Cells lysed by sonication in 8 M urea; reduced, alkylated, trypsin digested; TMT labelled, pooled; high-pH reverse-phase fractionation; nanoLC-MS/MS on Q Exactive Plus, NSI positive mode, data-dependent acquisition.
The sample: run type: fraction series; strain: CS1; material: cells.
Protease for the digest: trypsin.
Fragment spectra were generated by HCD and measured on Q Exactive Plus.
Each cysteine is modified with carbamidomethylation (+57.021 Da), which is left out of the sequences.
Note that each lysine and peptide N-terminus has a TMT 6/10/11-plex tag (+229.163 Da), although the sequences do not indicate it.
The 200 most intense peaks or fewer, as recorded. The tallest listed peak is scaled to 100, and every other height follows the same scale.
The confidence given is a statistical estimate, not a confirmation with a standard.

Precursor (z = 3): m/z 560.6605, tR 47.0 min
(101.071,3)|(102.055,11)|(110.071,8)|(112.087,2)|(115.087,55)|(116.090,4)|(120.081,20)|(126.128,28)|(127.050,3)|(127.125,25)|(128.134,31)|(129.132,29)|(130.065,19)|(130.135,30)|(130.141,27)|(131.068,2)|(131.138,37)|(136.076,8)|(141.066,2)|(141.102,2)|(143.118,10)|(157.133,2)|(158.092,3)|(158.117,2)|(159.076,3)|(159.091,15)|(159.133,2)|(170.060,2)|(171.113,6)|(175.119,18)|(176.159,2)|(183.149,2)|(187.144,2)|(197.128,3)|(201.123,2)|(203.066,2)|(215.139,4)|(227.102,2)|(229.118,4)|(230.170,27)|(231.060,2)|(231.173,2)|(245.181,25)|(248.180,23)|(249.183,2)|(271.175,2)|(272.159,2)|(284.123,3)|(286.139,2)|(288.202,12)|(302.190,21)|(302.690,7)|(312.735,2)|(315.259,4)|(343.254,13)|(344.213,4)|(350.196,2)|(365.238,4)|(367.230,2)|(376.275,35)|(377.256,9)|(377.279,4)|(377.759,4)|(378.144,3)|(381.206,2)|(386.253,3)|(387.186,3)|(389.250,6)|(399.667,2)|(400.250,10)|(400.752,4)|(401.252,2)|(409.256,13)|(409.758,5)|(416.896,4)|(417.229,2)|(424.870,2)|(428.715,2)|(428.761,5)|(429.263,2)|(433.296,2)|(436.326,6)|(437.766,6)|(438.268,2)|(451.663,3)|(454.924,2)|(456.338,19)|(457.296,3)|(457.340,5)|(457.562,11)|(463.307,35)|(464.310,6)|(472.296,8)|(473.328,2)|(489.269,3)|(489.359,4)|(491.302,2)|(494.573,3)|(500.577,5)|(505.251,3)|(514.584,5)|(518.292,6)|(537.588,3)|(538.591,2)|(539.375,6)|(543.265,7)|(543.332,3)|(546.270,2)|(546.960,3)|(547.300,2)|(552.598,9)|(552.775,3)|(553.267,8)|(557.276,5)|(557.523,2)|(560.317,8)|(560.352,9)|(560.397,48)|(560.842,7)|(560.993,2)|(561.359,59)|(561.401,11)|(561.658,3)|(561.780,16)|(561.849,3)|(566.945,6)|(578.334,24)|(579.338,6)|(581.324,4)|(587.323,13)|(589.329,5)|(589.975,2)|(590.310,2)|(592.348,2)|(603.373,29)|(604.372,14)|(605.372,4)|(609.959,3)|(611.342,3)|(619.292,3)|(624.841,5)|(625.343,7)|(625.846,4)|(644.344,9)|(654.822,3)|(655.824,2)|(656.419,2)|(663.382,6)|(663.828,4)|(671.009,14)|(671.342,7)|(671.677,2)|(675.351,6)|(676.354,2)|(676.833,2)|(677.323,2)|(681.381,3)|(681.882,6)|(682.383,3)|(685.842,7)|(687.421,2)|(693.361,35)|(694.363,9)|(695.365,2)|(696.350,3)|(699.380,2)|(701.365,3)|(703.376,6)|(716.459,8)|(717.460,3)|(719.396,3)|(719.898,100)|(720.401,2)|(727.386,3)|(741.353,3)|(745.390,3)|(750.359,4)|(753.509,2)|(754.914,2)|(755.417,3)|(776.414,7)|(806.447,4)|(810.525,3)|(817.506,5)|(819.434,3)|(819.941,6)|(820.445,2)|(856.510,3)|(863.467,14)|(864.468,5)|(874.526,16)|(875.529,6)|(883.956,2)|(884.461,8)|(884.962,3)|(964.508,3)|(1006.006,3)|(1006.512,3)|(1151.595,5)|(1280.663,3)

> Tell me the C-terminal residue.
K, that is, lysine.

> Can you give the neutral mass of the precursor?
Multiplying (m/z − 1.00728) by 3 gives a neutral mass of 1678.960 Da.

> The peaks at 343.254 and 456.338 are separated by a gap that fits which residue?
The gap equals 113.084 and corresponds to leucine or isoleucine (L/I), which has a residue mass of 113.084.

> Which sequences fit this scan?
IIM[Oxidation]ITGLDDSK [firm]

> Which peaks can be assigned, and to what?
131.138 (tag reporter), 376.275 (y1), 463.307 (y2), 693.361 (y4), 128.134 (tag reporter), 130.135 (tag reporter), 603.373 (b3), 129.132 (tag reporter), 126.128 (tag reporter), 230.170 (whole tag), 130.141 (tag reporter), 127.125 (tag reporter), 578.334 (y3), 456.338 (b2), 874.526 (b6), 863.467 (y6), 604.372 (b3 13C), 343.254 (b1), 694.363 (y4 13C), 716.459 (b4), 464.310 (y2 13C), 875.529 (b6 13C), 539.375 (b3-CH4SO), 579.338 (y3 13C), 675.351 (y4-H2O), 817.506 (b5), 864.468 (y6 13C), 457.340 (b2 13C), 315.259 (a1), 605.372 (b3 13C2), 806.447 (y5), 377.279 (y1 13C), 964.508 (y7), 810.525 (b6-CH4SO), 717.460 (b4 13C), 387.186 (TGLD internal), 856.510 (b6-H2O), 286.139 (GLD internal), 695.365 (y4 13C2), 753.509 (b5-CH4SO), 272.159 (ITG internal), 231.173 (whole tag 13C), 676.354 (y4-H2O 13C)